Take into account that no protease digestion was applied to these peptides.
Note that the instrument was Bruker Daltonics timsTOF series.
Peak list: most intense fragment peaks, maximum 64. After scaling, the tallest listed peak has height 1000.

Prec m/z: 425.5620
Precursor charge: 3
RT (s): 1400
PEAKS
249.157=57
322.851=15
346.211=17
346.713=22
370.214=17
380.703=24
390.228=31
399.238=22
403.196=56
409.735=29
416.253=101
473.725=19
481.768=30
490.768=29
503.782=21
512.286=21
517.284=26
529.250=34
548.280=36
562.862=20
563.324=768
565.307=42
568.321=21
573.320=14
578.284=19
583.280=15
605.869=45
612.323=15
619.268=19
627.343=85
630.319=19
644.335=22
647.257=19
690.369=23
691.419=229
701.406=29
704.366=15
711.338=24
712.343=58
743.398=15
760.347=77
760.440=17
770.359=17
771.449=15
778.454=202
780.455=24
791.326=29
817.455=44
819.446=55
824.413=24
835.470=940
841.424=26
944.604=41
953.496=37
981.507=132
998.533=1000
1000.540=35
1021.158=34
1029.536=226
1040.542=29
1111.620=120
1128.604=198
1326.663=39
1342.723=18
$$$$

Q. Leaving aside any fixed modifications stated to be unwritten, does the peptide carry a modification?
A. No reportable modification.

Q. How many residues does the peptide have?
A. It contains 10 residues.

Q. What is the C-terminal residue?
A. It is arginine (R).

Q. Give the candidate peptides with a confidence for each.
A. YIYGSKFQLR 99%

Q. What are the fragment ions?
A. a2 at 249.157; y5(2+) at 346.211; y3-NH3 at 399.238; y7-NH3(2+) at 409.735; y3 at 416.253; y8-H2O(2+) at 490.768; y4 at 563.324; y5 at 691.419; b6 at 712.343; y6-H2O at 760.440; y6 at 778.454; y7-H2O at 817.455; y7 at 835.470; b7-H2O at 841.424; y8-NH3 at 981.507; y8 at 998.533; y9 at 1111.620